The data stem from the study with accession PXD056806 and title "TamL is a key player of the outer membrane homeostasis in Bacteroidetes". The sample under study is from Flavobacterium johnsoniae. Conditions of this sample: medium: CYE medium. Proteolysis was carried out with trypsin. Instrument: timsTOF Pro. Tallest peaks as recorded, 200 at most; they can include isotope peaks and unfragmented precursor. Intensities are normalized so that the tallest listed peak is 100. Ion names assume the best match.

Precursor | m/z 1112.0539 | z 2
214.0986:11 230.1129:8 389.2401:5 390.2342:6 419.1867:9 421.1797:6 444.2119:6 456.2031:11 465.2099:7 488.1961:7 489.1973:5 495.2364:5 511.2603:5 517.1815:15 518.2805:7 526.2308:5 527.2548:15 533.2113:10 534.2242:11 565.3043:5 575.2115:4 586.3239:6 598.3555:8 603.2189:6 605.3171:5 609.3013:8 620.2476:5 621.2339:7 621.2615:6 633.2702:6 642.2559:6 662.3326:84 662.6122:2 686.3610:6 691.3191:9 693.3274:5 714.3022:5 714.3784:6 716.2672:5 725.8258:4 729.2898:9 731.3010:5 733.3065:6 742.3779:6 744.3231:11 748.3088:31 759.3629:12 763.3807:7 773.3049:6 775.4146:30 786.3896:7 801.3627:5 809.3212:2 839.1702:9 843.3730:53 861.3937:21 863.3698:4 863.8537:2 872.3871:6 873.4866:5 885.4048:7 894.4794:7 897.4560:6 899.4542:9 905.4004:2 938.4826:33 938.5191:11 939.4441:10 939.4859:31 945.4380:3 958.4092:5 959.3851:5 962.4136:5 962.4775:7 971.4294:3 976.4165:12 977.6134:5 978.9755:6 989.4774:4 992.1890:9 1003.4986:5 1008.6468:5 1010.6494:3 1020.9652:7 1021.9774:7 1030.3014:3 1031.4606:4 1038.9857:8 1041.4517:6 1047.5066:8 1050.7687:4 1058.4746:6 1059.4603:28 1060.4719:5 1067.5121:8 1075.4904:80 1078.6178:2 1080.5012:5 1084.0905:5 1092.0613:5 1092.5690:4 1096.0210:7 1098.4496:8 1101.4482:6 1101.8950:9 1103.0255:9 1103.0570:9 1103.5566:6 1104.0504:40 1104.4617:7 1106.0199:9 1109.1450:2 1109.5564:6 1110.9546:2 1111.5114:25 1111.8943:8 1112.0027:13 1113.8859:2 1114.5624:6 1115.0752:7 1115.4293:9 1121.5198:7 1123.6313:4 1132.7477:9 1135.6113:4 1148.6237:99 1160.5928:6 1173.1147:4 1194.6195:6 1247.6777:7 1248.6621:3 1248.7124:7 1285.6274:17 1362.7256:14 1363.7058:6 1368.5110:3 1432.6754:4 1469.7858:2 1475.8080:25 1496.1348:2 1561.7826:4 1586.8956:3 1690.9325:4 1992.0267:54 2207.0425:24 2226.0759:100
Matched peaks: 1148.62 y10 | 662.33 y6 | 1075.49 b9 | 843.37 b7-H2O | 938.48 y8 | 748.31 b6 | 939.49 y8 isotope | 775.41 y7 | 1475.81 y13 | 861.39 b7 | 1285.63 b11 | 1362.73 y12 | 976.42 b8 | 533.21 b4 | 1103.06 precursor-H2O^2+ | 1247.68 y11 | 518.28 y4 | 1058.47 b9-NH3 | 1103.56 precursor-H2O^2+ isotope | 444.21 int(SQID) | 603.22 b5-NH3 | 389.24 y3 | 605.32 y5 | 620.25 b5 | 958.41 b8-H2O | 959.39 b8-NH3 | 1561.78 b13
Assignment: TMWNSQIDVPLYIGSEEIK (very strong)
Molecular formula: C100H155N23O32S; Share of listed intensity explained: 39%; Backbone bonds with an ion: 12 of 18; Termini: one end was not made by the enzyme